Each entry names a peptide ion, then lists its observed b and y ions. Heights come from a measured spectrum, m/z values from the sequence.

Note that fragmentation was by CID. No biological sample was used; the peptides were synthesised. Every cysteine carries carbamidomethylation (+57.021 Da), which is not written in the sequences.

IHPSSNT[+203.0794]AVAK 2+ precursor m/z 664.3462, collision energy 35
251.150	36	b2
539.275	6	y9++
607.804	6	y10++
980.490	1	y8
1077.542	100	y9

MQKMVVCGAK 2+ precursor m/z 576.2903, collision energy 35
260.106	28	b2
275.171	4	y3
359.193	1	b6++
388.201	7	b3
435.202	15	y4
439.208	3	b7++
446.741	32	y8++
467.719	5	b8++
503.238	10	b9++
510.770	7	y9++
519.242	22	b4
534.270	29	y5
618.310	14	b5
633.339	44	y6
717.379	10	b6
764.379	100	y7
877.409	4	b7
892.474	99	y8
934.431	2	b8
1005.468	11	b9
1020.533	5	y9

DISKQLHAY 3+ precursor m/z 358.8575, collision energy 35
182.081	2	y1
229.118	10	b2
423.727	100	y7++
503.261	1	y4

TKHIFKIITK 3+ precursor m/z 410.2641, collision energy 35
147.113	10	y1
230.150	19	b2
237.668	2	y4++
248.160	7	y2
301.715	5	y5++
314.184	5	b5++
361.245	20	y3
367.209	10	b3
375.250	14	y6++
378.232	35	b6++
431.792	18	y7++
434.774	14	b7++
474.329	26	y4
480.293	7	b4
491.316	30	b8++
500.321	100	y8++
541.840	27	b9++
564.369	7	y9++
602.424	12	y5
627.361	7	b5
749.492	10	y6
755.456	2	b6
862.576	1	y7

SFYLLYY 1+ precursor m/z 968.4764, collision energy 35
398.171	4	b3
511.255	12	b4
571.313	1	y4
624.339	39	b5
734.376	4	y5
787.403	100	b6
881.444	6	y6

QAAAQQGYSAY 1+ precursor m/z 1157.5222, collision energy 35
470.236	6	b5
560.235	3	y5
598.294	10	b6
655.316	4	b7
688.294	30	y6
816.352	21	y7
818.379	39	b8
887.389	36	y8
905.411	34	b9
958.427	70	y9
976.448	100	b10
1029.464	4	y10

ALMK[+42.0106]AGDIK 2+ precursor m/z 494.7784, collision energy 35
147.113	3	y1
185.128	15	b2
243.641	2	b4++
260.197	34	y2
316.169	5	b3
375.224	8	y3
402.718	100	y7++
432.245	22	y4
459.260	8	y8++
486.274	24	b4
503.282	32	y5
557.312	16	b5
614.333	6	b6
673.388	39	y6
729.360	30	b7
804.428	68	y7
842.444	15	b8

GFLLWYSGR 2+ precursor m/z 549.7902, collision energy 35
175.119	1	y1
205.097	9	b2
232.140	10	y2
318.181	45	b3
319.172	23	y3
391.203	3	y6++
431.265	44	b4
447.745	14	y7++
482.236	68	y4
521.279	2	y8++
617.345	54	b5
668.315	100	y5
780.408	18	b6
781.399	47	y6
867.440	15	b7
894.483	11	y7
924.461	2	b8

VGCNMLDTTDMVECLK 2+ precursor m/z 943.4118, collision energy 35
317.128	2	b3
420.228	10	y3
431.171	3	b4
498.230	2	y8++
548.754	2	y9++
549.270	29	y4
562.211	8	b5
648.339	20	y5
675.295	12	b6
779.379	21	y6
785.352	3	y13++
790.322	18	b7
865.367	12	y14++
891.370	7	b8
893.878	6	y15++
894.406	29	y7
992.418	3	b9
995.454	31	y8
1096.501	51	y9
1107.445	11	b10
1211.528	100	y10
1238.485	9	b11
1324.612	62	y11
1337.553	15	b12
1455.653	15	y12
1466.596	8	b13
1569.696	10	y13
1626.627	3	b14
1739.711	5	b15